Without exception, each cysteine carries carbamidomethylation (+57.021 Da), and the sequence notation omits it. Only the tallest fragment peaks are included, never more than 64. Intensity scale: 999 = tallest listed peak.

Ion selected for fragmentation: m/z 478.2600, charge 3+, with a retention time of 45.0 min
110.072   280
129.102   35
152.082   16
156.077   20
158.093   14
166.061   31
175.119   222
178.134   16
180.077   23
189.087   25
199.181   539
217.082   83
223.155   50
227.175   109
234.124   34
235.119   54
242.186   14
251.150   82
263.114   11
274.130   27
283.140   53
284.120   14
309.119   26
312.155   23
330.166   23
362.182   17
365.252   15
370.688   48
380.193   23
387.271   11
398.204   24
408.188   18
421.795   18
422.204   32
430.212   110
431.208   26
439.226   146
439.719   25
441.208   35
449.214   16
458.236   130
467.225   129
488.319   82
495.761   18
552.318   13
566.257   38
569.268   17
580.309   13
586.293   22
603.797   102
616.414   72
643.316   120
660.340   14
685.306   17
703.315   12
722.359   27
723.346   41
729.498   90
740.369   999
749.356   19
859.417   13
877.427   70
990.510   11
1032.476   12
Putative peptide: LISEIHPGQPADR
Confidence: 90%
Chemical formula: C62H101N19O20; Mass error: +7.8 ppm; Backbone bonds with an ion: 9 of 12; Protein match: Golgi-associated PDZ and coiled-coil motif-containing protein (GOPC, Q9HD26); Organism: Homo sapiens; Precursor neutral mass: 1431.758 Da; Order not fixed by the main ion series: S3-E4, P10-D12
Peak annotations: 110.072 = Imm-H; 158.093 = y1-NH3+; 175.119 = y1+; 189.087 = internal-SE-CO; 199.181 = a2+; 217.082 = internal-SE; 223.155 = internal-IH-CO; 227.175 = b2+; 235.119 = internal-HP; 251.150 = internal-IH; 283.140 = internal-PGQ; 312.155 = internal-ISE-H2O; 330.166 = internal-ISE; 362.182 = internal-EIH-H2O; 370.688 = y7++; 380.193 = internal-EIH; 430.212 = y8-H2O++; 441.208 = y4-NH3+; 458.236 = y4+; 467.225 = internal-SEIH; 495.761 = y9++; 566.257 = internal-PGQPAD; 569.268 = y5-NH3+; 586.293 = y5+; 603.797 = y11++; 643.316 = y6+; 660.340 = y12++; 722.359 = y7-H2O+; 723.346 = y7-NH3+; 740.369 = y7+; 859.417 = y8-H2O+; 877.427 = y8+; 990.510 = y9+

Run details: Sample origin: Homo sapiens. MS/MS fragmentation: HCD.